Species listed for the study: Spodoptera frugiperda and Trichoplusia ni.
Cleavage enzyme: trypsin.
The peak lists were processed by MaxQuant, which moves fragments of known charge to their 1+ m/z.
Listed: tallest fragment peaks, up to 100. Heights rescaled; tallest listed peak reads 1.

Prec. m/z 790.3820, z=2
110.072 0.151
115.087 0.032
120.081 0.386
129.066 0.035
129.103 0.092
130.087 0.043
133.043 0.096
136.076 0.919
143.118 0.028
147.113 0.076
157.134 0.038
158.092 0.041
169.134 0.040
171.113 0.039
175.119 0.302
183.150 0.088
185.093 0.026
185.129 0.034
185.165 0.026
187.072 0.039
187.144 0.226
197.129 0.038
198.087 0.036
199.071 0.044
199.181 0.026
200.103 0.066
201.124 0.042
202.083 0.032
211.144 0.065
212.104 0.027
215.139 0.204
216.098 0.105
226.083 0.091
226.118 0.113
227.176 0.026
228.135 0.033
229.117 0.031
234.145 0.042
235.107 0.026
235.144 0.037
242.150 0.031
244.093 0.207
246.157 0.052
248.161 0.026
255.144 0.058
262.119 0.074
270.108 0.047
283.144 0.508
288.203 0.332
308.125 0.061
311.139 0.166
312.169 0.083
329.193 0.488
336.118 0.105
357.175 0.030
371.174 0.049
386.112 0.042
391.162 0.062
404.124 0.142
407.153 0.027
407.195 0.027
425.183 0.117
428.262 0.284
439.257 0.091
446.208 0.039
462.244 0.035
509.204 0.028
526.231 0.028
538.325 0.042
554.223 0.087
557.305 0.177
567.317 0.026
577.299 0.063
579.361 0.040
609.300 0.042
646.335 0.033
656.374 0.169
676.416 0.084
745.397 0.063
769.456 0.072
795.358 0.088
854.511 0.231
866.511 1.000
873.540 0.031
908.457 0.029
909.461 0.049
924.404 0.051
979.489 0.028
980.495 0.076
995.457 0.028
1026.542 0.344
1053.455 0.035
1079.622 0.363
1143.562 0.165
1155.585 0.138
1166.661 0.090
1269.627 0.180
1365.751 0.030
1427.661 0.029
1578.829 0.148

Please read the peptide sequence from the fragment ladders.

For the precursor at m/z 790.3820 in charge state 2+, the neutral mass is 1578.749 Da.

Start at 19.018 (water plus a proton) and follow the y series from the C-terminus:
y1 175.119: +156.101 = R
y3 329.193: +154.074 = a gap that fits G + P (order open)
y4 428.262: +99.069 = V
y5 557.305: +129.043 = E
y6 656.374: +99.069 = V
y7 769.456: +113.082 = L/I
y8 866.511: +97.055 = P
y9 1026.542: +160.031 = C(+57.02)
y10 1155.585: +129.043 = E
y11 1269.627: +114.042 = N
Mass difference, last y ion to MH+: 310.13 = a gap that fits F + Y (order open)

b ions read from the N-terminal end; the starting point is a proton (1.007):
b2 311.139: +310.132 = a gap that fits F + Y (order open)
b3 425.183: +114.044 = N
b4 554.223: +129.040 = E

That gives <310.132>NEC[Carbamidomethyl]PLVEV<154.074>R; these steps do not settle the rest. Leu and Ile weigh the same, so both are written L.

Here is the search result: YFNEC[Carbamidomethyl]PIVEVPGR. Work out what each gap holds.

The gap of 310.132 is YF, calculated 310.132.
The gap of 154.074 is PG, calculated 154.074.
Total: 1578.750 Da calculated, 1578.749 Da from the precursor.

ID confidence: 99%
Peak identities: imm(F) (120.081); imm(C(cam)) (133.043); imm(Y) (136.076); y1-NH3 (158.092); internal VP-CO (169.134); y1 (175.119); internal PI-CO (183.150); internal VP (197.129); internal VE-CO (201.124); internal PI (211.144); internal NE-CO (216.098); internal NE-H2O (226.083); internal VE (229.117); internal NE (244.093); internal FN (262.119); a2 (283.144); b2 (311.139); y3-NH3 (312.169); y3 (329.193); internal C[Carbamidomethyl]PI (371.174); internal NEC[Carbamidomethyl]-H2O (386.112); internal FNE (391.162); internal NEC[Carbamidomethyl] (404.124); b3 (425.183); y4 (428.262); internal PIVE (439.257); a4 (526.231); internal PIVEV (538.325); b4 (554.223); y5 (557.305); y6 (656.374); y7 (769.456); y8 (866.511); y9 (1026.542); y10 (1155.585); y11 (1269.627)